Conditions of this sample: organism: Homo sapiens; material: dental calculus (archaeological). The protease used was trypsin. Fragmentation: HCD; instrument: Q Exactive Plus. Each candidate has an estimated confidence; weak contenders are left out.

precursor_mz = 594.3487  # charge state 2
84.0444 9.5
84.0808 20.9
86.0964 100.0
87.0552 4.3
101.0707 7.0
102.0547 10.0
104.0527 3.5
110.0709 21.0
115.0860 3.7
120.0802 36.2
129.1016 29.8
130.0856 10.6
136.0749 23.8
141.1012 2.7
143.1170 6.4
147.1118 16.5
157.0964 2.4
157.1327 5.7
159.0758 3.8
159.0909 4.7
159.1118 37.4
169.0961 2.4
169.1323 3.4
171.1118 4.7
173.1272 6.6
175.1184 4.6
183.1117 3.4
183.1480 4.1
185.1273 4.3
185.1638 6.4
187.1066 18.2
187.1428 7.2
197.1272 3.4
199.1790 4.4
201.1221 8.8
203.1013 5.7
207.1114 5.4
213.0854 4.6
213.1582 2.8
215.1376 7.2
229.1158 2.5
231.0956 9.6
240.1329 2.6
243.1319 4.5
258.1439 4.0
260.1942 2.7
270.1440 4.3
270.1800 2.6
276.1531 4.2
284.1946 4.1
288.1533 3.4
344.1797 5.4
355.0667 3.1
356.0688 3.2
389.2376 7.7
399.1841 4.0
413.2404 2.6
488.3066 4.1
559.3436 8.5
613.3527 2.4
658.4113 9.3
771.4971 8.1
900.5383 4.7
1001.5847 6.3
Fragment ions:
147.11,y1
276.15,y2
389.24,y3
488.31,y4
559.34,y5
658.41,y6
771.50,y7
900.54,y8
1001.58,y9
187.11,b2
288.15,b3
129.10,y1-H2O
130.09,y1-NH3
258.14,y2-H2O
169.10,b2-H2O
270.14,b3-H2O
399.18,b4-H2O
159.11,a2
143.12,VA-CO internal
171.11,VA internal
173.13,VT-CO internal
183.11,VT-H2O internal
185.16,LV-CO internal
201.12,VT internal
203.10,TE-CO internal
213.09,TE-H2O internal
213.16,LV internal
215.14,EL-CO internal
231.10,TE internal
243.13,EL internal
270.18,VAV internal
284.19,LVA internal
344.18,TEL internal
413.24,ELVA internal
84.04,immonium E-H2O
84.08,immonium K-NH3
86.10,immonium L/I
102.05,immonium E
Matches:
#1 SVTELVAVLEK (confidence 99%)
Chemical formula: C53H94N12O18
Mass error: +1.6 ppm
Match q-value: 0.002
Neutral mass: 1186.683 Da